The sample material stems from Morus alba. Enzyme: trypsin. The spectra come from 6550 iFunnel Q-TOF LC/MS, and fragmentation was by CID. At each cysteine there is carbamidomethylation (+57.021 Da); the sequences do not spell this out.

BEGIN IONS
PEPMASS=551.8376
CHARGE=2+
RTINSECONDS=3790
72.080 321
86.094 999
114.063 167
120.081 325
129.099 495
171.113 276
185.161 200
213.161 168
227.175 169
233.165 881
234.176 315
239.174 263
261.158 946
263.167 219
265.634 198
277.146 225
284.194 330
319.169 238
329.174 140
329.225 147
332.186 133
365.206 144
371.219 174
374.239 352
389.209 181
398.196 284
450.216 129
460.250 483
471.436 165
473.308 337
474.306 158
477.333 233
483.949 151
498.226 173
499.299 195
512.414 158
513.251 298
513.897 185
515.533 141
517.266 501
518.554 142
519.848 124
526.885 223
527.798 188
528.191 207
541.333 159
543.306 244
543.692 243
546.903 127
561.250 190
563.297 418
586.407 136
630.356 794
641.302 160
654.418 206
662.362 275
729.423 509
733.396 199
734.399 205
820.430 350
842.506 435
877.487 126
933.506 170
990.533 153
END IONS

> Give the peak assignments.
- 332.186: y4+
- 389.209: y5+
- 460.250: y6+
- 517.266: y7+
- 630.356: y8+
- 729.423: y9+
- 842.506: y10+
- 261.158: b2+
- 374.239: b3+
- 473.308: b4+
- 233.165: a2+
- 171.113: int. IG
- 213.161: int. IV
- 72.080: imm. V
- 86.094: imm. L/I
- 120.081: imm. F

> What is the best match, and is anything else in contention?
LFIVIGAGGAGK (prob. 99%)

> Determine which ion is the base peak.
The ion at m/z 86.094 is imm. L/I, corresponding to the immonium ion of leucine or isoleucine.

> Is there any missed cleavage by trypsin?
None.

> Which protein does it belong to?
Bifunctional 3-dehydroquinate dehydratase/shikimate dehydrogenase (L484_006716, W9RA22, Morus notabilis), residues 353 to 364.